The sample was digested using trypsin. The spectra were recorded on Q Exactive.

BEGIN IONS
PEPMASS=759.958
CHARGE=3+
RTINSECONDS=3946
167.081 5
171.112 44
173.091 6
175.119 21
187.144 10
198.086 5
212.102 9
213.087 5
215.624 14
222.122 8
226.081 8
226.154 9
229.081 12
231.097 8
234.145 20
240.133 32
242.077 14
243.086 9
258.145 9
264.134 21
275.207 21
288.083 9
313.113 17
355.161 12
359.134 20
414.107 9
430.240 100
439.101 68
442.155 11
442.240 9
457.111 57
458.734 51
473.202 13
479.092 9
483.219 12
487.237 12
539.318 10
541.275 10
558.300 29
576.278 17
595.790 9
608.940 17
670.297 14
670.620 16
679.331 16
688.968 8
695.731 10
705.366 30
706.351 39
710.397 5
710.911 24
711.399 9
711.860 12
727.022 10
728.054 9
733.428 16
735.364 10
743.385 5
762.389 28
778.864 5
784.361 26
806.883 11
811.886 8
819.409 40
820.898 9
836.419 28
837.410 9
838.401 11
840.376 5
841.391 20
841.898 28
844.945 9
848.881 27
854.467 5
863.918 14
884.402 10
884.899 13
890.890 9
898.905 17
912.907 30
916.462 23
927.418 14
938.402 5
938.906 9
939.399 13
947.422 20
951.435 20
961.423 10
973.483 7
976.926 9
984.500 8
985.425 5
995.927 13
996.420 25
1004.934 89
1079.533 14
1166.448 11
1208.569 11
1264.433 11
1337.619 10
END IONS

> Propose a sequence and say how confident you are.
[Acetyl]-ADGDS[Phospho]GS[Phospho]ERGGGGGPGGFQPASR (0.99)

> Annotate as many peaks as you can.
y(1) at 175.119 | internal GGP at 212.102 | y(4)++ at 215.624 | b(2) at 229.081 | internal DGD at 288.083 | y(4) at 430.240 | y(9)++ at 458.734 | y(5)-NH3 at 541.275 | y(5) at 558.300 | y(15)++ at 679.331 | y(6) at 705.366 | y(7) at 762.389 | y(18)-H3PO4++ at 806.883 | y(8) at 819.409 | y(9) at 916.462 | y(10) at 973.483